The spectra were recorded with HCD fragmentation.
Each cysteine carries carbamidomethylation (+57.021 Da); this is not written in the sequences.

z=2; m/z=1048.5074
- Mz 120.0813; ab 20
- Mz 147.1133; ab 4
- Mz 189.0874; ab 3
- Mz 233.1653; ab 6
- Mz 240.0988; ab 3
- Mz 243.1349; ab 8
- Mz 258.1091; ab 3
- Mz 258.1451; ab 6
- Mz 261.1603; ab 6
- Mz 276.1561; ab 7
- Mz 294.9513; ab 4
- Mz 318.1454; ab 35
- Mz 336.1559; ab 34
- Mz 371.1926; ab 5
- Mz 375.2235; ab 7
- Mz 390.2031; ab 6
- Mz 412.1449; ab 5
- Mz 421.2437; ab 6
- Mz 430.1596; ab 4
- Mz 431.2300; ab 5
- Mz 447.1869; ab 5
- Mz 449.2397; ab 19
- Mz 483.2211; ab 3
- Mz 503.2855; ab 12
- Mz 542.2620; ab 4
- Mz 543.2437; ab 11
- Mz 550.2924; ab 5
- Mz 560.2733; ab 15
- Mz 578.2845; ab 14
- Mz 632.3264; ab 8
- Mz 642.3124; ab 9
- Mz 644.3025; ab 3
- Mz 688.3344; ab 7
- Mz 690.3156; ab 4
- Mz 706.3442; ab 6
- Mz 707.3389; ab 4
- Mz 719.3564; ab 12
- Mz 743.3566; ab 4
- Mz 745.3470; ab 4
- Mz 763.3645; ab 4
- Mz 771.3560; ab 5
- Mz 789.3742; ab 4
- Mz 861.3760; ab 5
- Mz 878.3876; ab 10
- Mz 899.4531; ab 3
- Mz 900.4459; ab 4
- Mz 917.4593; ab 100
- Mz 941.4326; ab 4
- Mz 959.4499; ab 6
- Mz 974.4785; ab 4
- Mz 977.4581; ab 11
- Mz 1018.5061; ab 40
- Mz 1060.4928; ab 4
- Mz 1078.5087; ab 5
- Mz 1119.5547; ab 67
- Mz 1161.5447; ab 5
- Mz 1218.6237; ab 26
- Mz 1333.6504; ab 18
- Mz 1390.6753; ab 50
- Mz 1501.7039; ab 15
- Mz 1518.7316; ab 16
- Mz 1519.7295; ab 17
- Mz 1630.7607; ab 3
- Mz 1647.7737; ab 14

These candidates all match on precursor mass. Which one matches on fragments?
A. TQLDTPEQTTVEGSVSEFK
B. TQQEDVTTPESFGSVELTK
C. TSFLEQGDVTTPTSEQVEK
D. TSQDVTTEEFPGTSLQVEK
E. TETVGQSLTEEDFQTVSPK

C; TSFLEQGDVTTPTSEQVEK. Per candidate, the matched b and y ions number 1 for A, 1 for B, 23 for C, 5 for D and 2 for E.

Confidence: 0.99
Annotation:
Imm-F	120.0813
y1	147.1133
b2	189.0874
int FL-28	233.1653
int EQ-18	240.0988
int LE	243.1349
int EQ	258.1091
y2-18	258.1451
int FL	261.1603
y2	276.1561
b3-18	318.1454
b3	336.1559
int LEQ	371.1926
y3	375.2235
int FLE	390.2031
a4	421.2437
int EQGD	430.1596
b4-18	431.2300
b4	449.2397
y4	503.2855
int PTSEQ	543.2437
a5	550.2924
b5	578.2845
y5	632.3264
int PTSEQV	642.3124
b6-18	688.3344
b6	706.3442
y6	719.3564
b7-18	745.3470
b7	763.3645
b8	878.3876
y8-18	899.4531
y8	917.4593
b9-18	959.4499
b9	977.4581
y9	1018.5061
b10-18	1060.4928
b10	1078.5087
y10	1119.5547
b11-18	1161.5447
y11	1218.6237
y12	1333.6504
y13	1390.6753
y14-17	1501.7039
y14	1518.7316
y14 isotope	1519.7295
y15-17	1630.7607
y15	1647.7737